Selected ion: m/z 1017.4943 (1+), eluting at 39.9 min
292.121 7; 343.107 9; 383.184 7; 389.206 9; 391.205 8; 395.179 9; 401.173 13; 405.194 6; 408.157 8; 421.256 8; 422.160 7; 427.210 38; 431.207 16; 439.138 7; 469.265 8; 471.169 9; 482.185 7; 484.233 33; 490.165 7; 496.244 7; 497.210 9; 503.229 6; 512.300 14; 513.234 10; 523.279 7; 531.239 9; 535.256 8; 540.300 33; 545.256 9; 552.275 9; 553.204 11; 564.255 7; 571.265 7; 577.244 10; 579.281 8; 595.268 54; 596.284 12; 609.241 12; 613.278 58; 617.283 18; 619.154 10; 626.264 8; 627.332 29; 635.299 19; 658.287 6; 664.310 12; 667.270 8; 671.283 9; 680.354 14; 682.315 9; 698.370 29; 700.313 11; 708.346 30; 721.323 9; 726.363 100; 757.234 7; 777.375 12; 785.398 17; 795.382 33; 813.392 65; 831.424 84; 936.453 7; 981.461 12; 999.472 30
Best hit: GEPVTELSW
Match confidence: fairly high
Theoretical neutral mass: 1016.4815 Da
Mass error: +5.5 ppm
Explained intensity: 64%
Bonds covered: 6 of 8
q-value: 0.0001
Protein match: STAGA complex 65 subunit gamma (SUPT7L, O94864)
Protein positions: 143-151
Neutral mass: 1016.487 Da
Residues the ladder does not order: G1-E2, P3-V4
Identified fragments:
292.121 7 (y2); 343.107 9 (?); 383.184 7 (b4); 389.206 9 (?); 391.205 8 (?); 395.179 9 (?); 401.173 13 (?); 405.194 6 (?); 408.157 8 (?); 421.256 8 (?); 422.160 7 (?); 427.210 38 (internal EPVT); 431.207 16 (internal TELS); 439.138 7 (?); 469.265 8 (?); 471.169 9 (?); 482.185 7 (?); 484.233 33 (b5); 490.165 7 (?); 496.244 7 (?); 497.210 9 (?); 503.229 6 (?); 512.300 14 (?); 513.234 10 (?); 523.279 7 (?); 531.239 9 (?); 535.256 8 (?); 540.300 33 (internal PVTEL); 545.256 9 (?); 552.275 9 (?); 553.204 11 (?); 564.255 7 (?); 571.265 7 (?); 577.244 10 (?); 579.281 8 (?); 595.268 54 (b6-H2O); 596.284 12 (?); 609.241 12 (?); 613.278 58 (b6); 617.283 18 (y5-H2O); 619.154 10 (?); 626.264 8 (?); 627.332 29 (internal PVTELS); 635.299 19 (y5); 658.287 6 (?); 664.310 12 (?); 667.270 8 (?); 671.283 9 (?); 680.354 14 (?); 682.315 9 (?); 698.370 29 (a7); 700.313 11 (?); 708.346 30 (b7-H2O); 721.323 9 (?); 726.363 100 (b7); 757.234 7 (?); 777.375 12 (?); 785.398 17 (a8); 795.382 33 (b8-H2O); 813.392 65 (b8); 831.424 84 (y7); 936.453 7 (?); 981.461 12 (?); 999.472 30 (p-H2O)

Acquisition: Sampled organism(s): Homo sapiens. Pleural effusion cells lysed; HLA class I complexes immunoprecipitated with W6/32 on Protein A resin, eluted with 10% acetic acid, filtered through a 5 kDa cutoff; Evosep One Whisper 20 SPD, timsTOF Pro 2 DDA with iRT peptides. Experimental condition: material: pleural effusion cells; clinical group: epithelioid malignant pleural mesothelioma; extract: HLA class I peptides (W6/32 immunoprecipitation). Digestion: none; peptides measured without protease treatment. Tandem mass spectra were obtained on Bruker Daltonics timsTOF series.